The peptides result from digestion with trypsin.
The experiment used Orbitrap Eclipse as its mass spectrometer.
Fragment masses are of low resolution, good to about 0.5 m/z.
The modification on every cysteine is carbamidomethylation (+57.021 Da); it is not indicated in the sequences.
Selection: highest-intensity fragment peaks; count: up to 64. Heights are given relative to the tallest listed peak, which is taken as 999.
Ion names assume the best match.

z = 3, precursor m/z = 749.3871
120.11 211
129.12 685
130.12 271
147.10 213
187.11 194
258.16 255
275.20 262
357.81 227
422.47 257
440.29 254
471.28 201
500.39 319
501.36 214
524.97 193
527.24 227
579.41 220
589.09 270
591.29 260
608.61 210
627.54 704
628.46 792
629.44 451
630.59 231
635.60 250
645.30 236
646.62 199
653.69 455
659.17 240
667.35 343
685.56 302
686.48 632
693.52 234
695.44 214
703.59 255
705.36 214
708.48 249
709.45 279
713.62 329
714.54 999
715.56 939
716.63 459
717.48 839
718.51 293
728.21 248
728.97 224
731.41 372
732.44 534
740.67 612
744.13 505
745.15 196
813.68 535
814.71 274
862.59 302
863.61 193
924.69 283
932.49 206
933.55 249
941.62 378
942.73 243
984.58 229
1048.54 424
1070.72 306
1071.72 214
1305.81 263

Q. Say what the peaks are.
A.
147.10  y1
258.16  b2
275.20  y2
357.81  y7^2 or y10^3
500.39  b4
524.97  b9^2
589.09  b10^2
627.54  y6
628.46  b5
653.69  b11^2
708.48  b12-H2O^2
714.54  y7
717.48  b12^2
813.68  y8
814.71  y8 isotope
862.59  b7
863.61  b7 isotope
924.69  y9-NH3
933.55  b8
941.62  y9
942.73  y9 isotope
1048.54  b9
1070.72  y10
1071.72  y10 isotope
1305.81  b11

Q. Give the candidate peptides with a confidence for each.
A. TRELQSM[Oxidation]ADQEQVSPAAIKK
Estimated probability: 99%
Other possibilities: -

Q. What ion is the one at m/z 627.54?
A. Identity of m/z 627.54: y6 - the last 6 residues (PAAIKK), charge 1+.

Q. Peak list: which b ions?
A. b2, b4, b5, b7, b8, b9, b10, b11 and b12.